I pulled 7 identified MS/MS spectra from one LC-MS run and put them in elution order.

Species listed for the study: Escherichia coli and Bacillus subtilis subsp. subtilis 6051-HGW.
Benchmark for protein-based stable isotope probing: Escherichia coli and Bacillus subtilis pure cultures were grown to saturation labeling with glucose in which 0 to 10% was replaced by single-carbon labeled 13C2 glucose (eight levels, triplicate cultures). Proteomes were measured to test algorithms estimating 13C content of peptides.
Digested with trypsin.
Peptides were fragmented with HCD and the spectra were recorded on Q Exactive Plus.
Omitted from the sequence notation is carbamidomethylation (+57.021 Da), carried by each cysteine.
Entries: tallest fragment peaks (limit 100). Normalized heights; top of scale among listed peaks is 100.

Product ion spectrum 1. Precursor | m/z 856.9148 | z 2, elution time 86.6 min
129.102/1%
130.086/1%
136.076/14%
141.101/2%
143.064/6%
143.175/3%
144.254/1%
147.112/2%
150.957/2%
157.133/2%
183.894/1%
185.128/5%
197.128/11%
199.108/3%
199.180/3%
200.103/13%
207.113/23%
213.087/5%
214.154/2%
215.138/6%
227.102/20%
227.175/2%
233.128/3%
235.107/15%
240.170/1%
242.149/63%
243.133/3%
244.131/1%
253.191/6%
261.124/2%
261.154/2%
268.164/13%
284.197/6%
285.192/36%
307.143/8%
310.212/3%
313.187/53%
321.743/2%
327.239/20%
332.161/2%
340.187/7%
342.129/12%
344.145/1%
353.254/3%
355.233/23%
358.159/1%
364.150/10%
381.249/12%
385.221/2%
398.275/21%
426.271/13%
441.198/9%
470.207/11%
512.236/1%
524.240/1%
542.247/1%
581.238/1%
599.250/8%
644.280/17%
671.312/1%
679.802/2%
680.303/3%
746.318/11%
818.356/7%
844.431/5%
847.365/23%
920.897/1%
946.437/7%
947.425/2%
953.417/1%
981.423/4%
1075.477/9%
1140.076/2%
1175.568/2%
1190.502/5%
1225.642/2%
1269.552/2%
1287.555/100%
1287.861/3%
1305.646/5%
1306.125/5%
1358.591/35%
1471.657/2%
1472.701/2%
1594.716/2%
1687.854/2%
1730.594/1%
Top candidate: AGLIAPDEVTFEYCK
Est. probability: 0.99
Marked peaks:
ion	m/z
y1-H2O	129.102
y1-NH3	130.086
imm Y	136.076
y1	147.112
IA-CO internal	157.133
IA internal	185.128
LI-CO internal	199.180
PD internal	213.087
a3	214.154
LI internal	227.175
b3	242.149
GLI internal	284.197
y2	307.143
a4	327.239
PDE internal	342.129
DEV internal	344.145
b4	355.233
a5	398.275
b5	426.271
PDEV internal	441.198
y3	470.207
PDEVT internal	542.247
y4-H2O	581.238
y4	599.250
y10++	644.280
y11++	679.802
y11++ iso1	680.303
y5	746.318
y6	847.365
y7	946.437
y8	1075.477
y9	1190.502
y10-H2O	1269.552
y10	1287.555
y11	1358.591

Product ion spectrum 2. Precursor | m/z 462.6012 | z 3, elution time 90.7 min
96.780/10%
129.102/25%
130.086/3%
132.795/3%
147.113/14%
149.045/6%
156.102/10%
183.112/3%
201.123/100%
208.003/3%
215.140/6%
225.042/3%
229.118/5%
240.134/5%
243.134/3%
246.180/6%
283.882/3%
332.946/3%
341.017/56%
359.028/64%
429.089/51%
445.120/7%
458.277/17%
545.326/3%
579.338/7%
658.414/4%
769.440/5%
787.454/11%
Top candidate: DILEKEIEAVVK
Est. probability: 0.99
Marked peaks:
ion	m/z
y1-H2O	129.102
y1-NH3	130.086
y1	147.113
a2	201.123
LE-CO internal	215.140
b2	229.118
LE internal	243.134
y2	246.180
y8++	458.277
y5	545.326
y10++	579.338
y6	658.414
y7-H2O	769.440
y7	787.454

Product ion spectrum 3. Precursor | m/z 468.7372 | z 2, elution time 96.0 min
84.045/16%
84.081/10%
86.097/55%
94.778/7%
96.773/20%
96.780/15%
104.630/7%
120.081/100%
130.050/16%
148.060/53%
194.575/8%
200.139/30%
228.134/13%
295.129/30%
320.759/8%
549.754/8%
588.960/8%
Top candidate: NIAETLFE
Est. probability: 0.90
Marked peaks:
ion	m/z
imm E-H2O	84.045
imm L/I	86.097
imm F	120.081
y1-H2O	130.050
y1	148.060
a2	200.139
b2	228.134
y2	295.129

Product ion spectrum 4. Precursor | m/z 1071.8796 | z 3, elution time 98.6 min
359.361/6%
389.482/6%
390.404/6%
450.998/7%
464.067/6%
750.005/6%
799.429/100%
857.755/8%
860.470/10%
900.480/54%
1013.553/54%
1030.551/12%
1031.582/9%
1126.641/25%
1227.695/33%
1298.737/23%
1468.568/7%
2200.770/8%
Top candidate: LVDKFEQAVNDGDQDQIATLLTPVNDNLK
Est. probability: 0.90
Marked peaks:
ion	m/z
y7	799.429
y8	900.480
y9	1013.553
b9	1030.551
y10	1126.641
y11	1227.695
y12	1298.737

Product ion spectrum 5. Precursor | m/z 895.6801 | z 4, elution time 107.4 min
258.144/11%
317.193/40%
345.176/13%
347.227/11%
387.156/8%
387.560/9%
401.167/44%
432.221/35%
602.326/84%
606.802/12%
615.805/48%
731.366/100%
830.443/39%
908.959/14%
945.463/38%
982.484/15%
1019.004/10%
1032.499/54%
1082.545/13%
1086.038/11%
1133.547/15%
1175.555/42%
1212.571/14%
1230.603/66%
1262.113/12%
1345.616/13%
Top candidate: EKSPYEEVLKEAQDLGFAEADPTSDVEGLDAAR
Est. probability: 0.90
Marked peaks:
ion	m/z
b2	258.144
y3	317.193
b3	345.176
DPTS internal	401.167
y4	432.221
y6	602.326
y12-H2O++	606.802
y12++	615.805
y7	731.366
y8	830.443
b16++	908.959
y9	945.463
b17++	982.484
y10	1032.499
b19++	1082.545
y11	1133.547
b21++	1175.555
y12-H2O	1212.571
y12	1230.603
y13	1345.616

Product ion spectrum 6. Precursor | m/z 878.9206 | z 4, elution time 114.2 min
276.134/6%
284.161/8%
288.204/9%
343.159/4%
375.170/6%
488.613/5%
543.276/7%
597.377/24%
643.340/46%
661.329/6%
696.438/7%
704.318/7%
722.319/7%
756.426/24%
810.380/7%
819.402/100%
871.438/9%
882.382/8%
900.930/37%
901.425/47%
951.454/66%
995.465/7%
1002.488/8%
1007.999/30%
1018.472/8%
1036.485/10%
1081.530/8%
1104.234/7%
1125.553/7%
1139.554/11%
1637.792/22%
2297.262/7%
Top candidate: TICFAESLGGVESFITYPATQTHMDIPEEIR
Est. probability: 0.90
Marked peaks:
ion	m/z
y2	288.204
GGVE internal	343.159
b3	375.170
y5	643.340
b6	722.319
y6	756.426
y14++	819.402
y15++	900.930
y15++ iso1	901.425
y16++	951.454
y8	1002.488
y17++	1007.999
b10-H2O	1018.472
b10	1036.485
y18++	1081.530
y9	1139.554
y14	1637.792

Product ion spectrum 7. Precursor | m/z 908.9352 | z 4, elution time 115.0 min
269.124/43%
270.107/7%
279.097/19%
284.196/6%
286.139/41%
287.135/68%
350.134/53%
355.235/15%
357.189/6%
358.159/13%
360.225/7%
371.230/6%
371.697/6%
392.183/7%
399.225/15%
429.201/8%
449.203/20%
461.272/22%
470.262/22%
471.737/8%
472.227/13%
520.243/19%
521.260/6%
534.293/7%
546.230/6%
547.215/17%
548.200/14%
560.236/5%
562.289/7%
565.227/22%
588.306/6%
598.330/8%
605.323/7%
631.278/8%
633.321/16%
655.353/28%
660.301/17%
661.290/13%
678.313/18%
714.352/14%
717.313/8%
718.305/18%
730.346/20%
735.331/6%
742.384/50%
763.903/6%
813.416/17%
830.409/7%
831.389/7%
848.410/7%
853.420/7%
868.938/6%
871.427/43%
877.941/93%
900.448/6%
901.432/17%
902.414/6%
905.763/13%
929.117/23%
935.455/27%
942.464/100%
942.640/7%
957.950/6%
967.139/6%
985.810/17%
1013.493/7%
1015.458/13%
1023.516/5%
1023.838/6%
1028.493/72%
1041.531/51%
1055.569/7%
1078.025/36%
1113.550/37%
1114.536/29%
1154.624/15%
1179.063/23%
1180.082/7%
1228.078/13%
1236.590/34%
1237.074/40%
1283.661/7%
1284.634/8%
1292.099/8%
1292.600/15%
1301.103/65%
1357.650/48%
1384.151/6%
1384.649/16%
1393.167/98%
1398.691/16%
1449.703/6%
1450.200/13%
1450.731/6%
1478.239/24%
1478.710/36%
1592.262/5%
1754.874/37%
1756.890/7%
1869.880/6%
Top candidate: NTAYDLGIALEDMAVWDPMKDELVAESGHTNVK
Est. probability: 0.99
Marked peaks:
ion	m/z
b3-H2O	269.124
b3-NH3	270.107
YD internal	279.097
LGI internal	284.196
DLG internal	286.139
b3	287.135
AYD internal	350.134
LGIA internal	355.235
LED internal	358.159
y3	360.225
y7++	371.697
YDL internal	392.183
DLGI internal	399.225
ALED internal	429.201
YDLG internal	449.203
y4	461.272
y9++	471.737
b5-H2O	547.215
b5-NH3	548.200
b5	565.227
y5	598.330
y12-H2O++	633.321
y6	655.353
b6-H2O	660.301
b6-NH3	661.290
b6	678.313
PMKDEL internal	714.352
b7-H2O	717.313
b7-NH3	718.305
b7	735.331
y7	742.384
y14++	763.903
b8-H2O	830.409
b8-NH3	831.389
b8	848.410
y8-H2O	853.420
y16-H2O++	868.938
y8	871.427
y16++	877.941
b9-H2O	901.432
b9-NH3	902.414
y25+++	929.117
y17++	935.455
y9	942.464
y27+++	985.810
y28+++	1023.516
y18++	1028.493
y10	1041.531
y19++	1078.025
y20++	1113.550
y11	1154.624
y21++	1179.063
y22-NH3++	1228.078
y22++	1236.590
y12	1283.661
y23-H2O++	1292.099
y23-NH3++	1292.600
y23++	1301.103
y24++	1357.650
y25-H2O++	1384.151
y25-NH3++	1384.649
y25++	1393.167
y13	1398.691
y26++	1449.703
y26++ iso1	1450.200
y29++	1592.262
y16	1754.874
y17	1869.880